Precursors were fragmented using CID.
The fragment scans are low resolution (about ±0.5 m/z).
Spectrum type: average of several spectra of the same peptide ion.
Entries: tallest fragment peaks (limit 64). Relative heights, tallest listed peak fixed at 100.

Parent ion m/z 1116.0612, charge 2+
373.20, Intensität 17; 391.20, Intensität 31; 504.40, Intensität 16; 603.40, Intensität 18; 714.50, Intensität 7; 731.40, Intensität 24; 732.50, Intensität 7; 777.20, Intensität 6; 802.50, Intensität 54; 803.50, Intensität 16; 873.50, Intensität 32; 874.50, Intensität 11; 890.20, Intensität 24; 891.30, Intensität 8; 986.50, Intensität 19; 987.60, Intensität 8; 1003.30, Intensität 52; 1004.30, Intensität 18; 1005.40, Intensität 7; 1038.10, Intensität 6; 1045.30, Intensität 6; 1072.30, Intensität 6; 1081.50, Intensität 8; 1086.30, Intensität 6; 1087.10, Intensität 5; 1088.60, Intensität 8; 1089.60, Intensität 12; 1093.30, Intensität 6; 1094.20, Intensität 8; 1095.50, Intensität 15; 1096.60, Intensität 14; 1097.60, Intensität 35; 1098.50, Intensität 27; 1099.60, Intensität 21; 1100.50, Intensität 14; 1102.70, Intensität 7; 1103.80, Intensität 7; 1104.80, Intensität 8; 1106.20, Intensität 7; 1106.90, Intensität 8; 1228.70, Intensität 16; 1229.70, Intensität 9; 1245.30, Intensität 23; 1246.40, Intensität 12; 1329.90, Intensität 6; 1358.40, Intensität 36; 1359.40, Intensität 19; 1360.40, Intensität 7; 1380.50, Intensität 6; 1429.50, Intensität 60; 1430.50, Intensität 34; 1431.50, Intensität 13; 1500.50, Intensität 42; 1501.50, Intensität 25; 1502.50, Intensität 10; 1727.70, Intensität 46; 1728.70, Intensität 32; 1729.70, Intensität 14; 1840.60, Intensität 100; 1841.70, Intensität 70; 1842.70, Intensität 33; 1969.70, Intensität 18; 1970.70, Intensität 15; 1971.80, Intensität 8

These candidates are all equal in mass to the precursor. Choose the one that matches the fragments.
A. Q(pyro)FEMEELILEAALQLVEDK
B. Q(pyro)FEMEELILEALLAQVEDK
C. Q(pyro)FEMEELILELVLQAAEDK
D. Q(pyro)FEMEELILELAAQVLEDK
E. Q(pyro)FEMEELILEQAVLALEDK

The answer is Q(pyro)FEMEELILELAAQVLEDK, option D.

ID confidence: 99%
Peaks accounted for: y3 (391.20), y4 (504.40), y5 (603.40), y6 (731.40), y7 (802.50), y8 (873.50), y9 (986.50), y11 (1228.70), b6 (777.20), b7 (890.20), b8 (1003.30), b10 (1245.30), b11 (1358.40), b12 (1429.50), b13 (1500.50), b15 (1727.70), b16 (1840.60), b17 (1969.70), prec-H2O++ (1106.90), y6 13C (732.50), y7 13C (803.50), y8 13C (874.50), b7 13C (891.30), y9 13C (987.60), b8 13C (1004.30), y11 13C (1229.70), b10 13C (1246.40), b11 13C (1359.40), b12 13C (1430.50), b13 13C (1501.50), b15 13C (1728.70), b16 13C (1841.70), b17 13C (1970.70)